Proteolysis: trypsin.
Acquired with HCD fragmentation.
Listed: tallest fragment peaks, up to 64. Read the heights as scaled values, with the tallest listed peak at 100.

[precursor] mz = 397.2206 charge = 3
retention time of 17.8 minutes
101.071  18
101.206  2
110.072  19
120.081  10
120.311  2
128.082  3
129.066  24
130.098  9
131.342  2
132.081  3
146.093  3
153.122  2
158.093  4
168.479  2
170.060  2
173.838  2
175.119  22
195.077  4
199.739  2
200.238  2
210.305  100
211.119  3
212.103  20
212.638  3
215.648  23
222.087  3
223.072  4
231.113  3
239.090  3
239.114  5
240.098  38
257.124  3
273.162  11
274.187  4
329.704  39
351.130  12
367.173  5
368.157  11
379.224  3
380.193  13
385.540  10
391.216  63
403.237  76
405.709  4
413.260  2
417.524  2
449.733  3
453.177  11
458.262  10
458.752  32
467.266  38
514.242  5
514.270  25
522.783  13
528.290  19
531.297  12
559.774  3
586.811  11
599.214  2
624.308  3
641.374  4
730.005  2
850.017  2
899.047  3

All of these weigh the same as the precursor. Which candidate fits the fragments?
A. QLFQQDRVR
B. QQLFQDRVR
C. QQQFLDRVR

Option C: QQQFLDRVR.

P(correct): 99%
Labelled peaks:
* 101.071 = a1
* 120.081 = imm. F
* 158.093 = y1-NH3
* 175.119 = y1
* 215.648 = y3++
* 239.114 = b2-H2O
* 240.098 = b2-NH3
* 257.124 = b2
* 273.162 = y4++
* 274.187 = y2
* 329.704 = y5++
* 367.173 = b3-H2O
* 368.157 = b3-NH3
* 391.216 = p-H2O+++
* 403.237 = y6++
* 413.260 = y3-NH3
* 449.733 = b7-H2O++
* 458.262 = y7-H2O++
* 458.752 = y7-NH3++
* 467.266 = y7++
* 514.242 = b4-H2O
* 522.783 = y8-NH3++
* 528.290 = y4-NH3
* 531.297 = y8++
* 641.374 = y5-NH3